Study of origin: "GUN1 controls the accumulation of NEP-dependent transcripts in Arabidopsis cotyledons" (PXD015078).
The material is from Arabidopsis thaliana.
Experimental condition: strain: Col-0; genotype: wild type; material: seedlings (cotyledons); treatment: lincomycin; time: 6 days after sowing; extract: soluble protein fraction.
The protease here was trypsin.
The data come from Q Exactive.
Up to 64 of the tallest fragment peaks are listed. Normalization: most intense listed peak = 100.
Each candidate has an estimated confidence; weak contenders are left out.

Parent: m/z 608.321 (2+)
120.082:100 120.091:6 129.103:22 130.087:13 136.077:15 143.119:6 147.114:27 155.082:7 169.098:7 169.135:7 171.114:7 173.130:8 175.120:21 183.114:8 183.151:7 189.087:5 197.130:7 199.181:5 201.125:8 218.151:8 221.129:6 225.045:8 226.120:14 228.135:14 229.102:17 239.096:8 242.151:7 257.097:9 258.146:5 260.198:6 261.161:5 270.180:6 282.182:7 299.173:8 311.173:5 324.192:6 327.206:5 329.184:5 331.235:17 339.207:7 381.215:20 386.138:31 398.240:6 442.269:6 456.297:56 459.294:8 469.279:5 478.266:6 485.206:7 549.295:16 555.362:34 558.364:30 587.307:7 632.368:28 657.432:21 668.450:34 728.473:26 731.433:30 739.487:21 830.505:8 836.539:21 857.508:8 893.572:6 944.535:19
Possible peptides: {"C[Pyro-carbamidomethyl]LEVVATLEAK": 0.75}
Peak identities: y1-H2O (129.103) | y1-NH3 (130.087) | y1 (147.114) | y2-NH3 (201.125) | y2 (218.151) | a2 (229.102) | b2 (257.097) | y3-H2O (329.184) | b3 (386.138) | y4-H2O (442.269) | b4 (485.206) | y6 (632.368) | y7 (731.433) | y8 (830.505)